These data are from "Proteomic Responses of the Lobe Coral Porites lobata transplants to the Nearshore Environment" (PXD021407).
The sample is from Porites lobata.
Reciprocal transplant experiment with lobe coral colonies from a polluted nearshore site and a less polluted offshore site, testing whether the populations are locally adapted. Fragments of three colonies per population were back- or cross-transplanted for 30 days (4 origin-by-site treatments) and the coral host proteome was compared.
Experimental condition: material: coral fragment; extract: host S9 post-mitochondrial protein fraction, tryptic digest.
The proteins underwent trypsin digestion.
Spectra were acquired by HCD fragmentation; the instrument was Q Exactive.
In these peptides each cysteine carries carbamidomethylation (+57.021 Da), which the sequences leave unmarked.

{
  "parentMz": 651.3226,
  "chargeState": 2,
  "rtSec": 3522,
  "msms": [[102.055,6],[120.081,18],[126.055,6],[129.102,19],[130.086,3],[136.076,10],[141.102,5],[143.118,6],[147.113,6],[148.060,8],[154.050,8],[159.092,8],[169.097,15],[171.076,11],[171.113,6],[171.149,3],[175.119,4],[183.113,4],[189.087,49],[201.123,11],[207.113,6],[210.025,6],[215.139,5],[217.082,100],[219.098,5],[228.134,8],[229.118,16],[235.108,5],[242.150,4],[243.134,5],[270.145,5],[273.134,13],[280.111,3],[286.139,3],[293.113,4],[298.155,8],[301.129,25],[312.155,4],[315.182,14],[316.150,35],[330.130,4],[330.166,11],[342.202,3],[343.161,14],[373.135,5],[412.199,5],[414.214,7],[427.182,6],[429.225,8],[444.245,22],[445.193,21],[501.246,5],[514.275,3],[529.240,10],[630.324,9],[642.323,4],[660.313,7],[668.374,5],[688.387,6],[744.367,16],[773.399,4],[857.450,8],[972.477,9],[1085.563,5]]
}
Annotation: 148.060 (y1), 219.098 (y2), 316.150 (y3), 444.245 (y4), 630.324 (y5), 744.367 (y6), 857.450 (y7), 429.225 (y7 2+), 972.477 (y8), 1085.563 (y9), 217.082 (b2), 330.166 (b3), 445.193 (b4), 312.155 (b3-H2O), 427.182 (b4-H2O), 189.087 (a2), 642.323 (precursor-H2O 2+), 141.102 (internal-PA-CO), 169.097 (internal-PA), 201.123 (internal-LD-CO), 215.139 (internal-EL-CO), 228.134 (internal-IN), 229.118 (internal-LD), 243.134 (internal-EL), 273.134 (internal-NW-CO), 301.129 (internal-NW), 315.182 (internal-WK), 342.202 (internal-LDI), 343.161 (internal-DIN), 414.214 (internal-INW), 529.240 (internal-DINW), 102.055 (imm(E)), 159.092 (imm(W))
Sequence: SELDINWKPAE (confidence 0.99)
PTMs: none | Mass error: +0.5 ppm | Matched intensity: 72% | Backbone bonds with an ion: 9 of 10 | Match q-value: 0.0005 | Source protein: NTR domain-containing protein (PLOB_00000669, A0ABN8N6Q1) | Protein's organism: Porites lobata | Measured neutral mass: 1300.631 Da | Cleavage: one end was not made by the enzyme | Order not fixed by the main ion series: S1-E2